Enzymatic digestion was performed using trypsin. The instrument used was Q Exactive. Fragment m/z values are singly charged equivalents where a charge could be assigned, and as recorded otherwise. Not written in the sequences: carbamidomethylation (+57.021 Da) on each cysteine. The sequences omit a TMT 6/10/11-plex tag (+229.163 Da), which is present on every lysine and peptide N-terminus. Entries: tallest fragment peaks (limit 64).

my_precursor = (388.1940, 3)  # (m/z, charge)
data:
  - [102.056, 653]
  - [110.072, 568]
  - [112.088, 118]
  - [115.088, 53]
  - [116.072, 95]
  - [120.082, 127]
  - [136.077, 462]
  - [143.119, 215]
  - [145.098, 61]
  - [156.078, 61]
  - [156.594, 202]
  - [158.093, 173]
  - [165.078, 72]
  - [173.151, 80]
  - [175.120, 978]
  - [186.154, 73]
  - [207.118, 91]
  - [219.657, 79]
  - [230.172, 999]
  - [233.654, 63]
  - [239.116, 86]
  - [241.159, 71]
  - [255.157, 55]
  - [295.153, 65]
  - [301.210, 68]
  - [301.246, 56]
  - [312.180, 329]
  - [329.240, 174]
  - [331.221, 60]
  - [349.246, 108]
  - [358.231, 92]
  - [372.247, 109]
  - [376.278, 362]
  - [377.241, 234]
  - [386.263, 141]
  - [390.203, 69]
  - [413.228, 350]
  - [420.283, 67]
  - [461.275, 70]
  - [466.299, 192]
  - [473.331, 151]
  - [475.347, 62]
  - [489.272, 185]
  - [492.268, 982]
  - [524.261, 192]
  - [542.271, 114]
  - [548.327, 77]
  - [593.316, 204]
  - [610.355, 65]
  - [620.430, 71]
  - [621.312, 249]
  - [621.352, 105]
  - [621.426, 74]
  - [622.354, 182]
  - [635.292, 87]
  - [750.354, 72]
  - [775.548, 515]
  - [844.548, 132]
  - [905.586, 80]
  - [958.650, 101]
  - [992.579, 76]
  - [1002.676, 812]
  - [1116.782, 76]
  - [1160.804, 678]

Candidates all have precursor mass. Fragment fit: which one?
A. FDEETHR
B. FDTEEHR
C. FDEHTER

A - FDEETHR. Matches among the b and y ions: 10 for A, 6 for B and 5 for C.

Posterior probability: 99%
Matched peaks:
Imm-E	102.056
Imm-H	110.072
Imm-R-NH3	112.088
Imm-F	120.082
y2^2	156.594
y1-NH3	158.093
y1	175.120
y3^2	207.118
cleaved tag	230.172
y2-NH3	295.153
y2	312.180
a1	349.246
b1	377.241
y3	413.228
b2	492.268
y4-H2O	524.261
y4	542.271
a3	593.316
b3	621.312
b4	750.354